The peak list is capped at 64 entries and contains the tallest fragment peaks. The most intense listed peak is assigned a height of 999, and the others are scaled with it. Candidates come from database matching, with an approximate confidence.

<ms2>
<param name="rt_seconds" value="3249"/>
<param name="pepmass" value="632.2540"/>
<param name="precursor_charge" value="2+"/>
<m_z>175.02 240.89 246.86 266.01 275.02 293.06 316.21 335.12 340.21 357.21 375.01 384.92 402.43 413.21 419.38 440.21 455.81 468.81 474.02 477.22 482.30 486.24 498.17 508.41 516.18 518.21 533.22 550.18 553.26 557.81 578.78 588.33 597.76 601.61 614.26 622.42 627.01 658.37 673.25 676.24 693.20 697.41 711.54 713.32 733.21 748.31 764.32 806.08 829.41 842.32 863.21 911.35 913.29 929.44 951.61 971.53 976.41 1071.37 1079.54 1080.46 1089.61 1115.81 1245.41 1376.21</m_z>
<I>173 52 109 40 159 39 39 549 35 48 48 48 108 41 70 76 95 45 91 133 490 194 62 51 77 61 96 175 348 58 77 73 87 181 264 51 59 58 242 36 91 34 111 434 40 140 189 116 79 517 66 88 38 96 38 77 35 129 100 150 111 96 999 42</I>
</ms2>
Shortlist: {"EYEEC[Carbamidomethyl]AFC[Carbamidomethyl]R": "confident"}
Modified residues: carbamidomethylation on C5 and carbamidomethylation on C8
Chemical formula: C52H74N14O19S2
Calculated mass: 1262.4696 Da
Error: +18.9 ppm
Explained intensity: 46%
Cleavages seen: 7 of 8
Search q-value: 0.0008
From protein: 4Fe-4S ferredoxin (bamC, A0A975BSD0)
Taxon: Desulfonema magnum
Neutral mass: 1262.493 Da
Fragment annotation: {"y2": 335.12, "y6": 842.32, "y3": 482.30, "y5": 713.32, "y4": 553.26, "y7 2+": 486.24, "b6-H2O": 764.32, "y1": 175.02, "b2-H2O": 275.02, "y7-H2O 2+": 477.22, "b8-H2O": 1071.37, "b8": 1089.61, "b4-H2O": 533.22, "b7": 929.44, "b5-H2O": 693.20, "b7-H2O": 911.35, "y7": 971.53, "y5 2+": 357.21, "b2": 293.06}

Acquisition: In terms of species, the sample is from Desulfonema magnum str. Montpellier. Recorded for this sample: material: cells; medium: butyrate; extract: whole-cell lysate, in-solution tryptic digest (shotgun). Enzyme used for proteolysis: trypsin. Instrument: Bruker Daltonics amaZon series. Fragment tolerance: 0.5 m/z.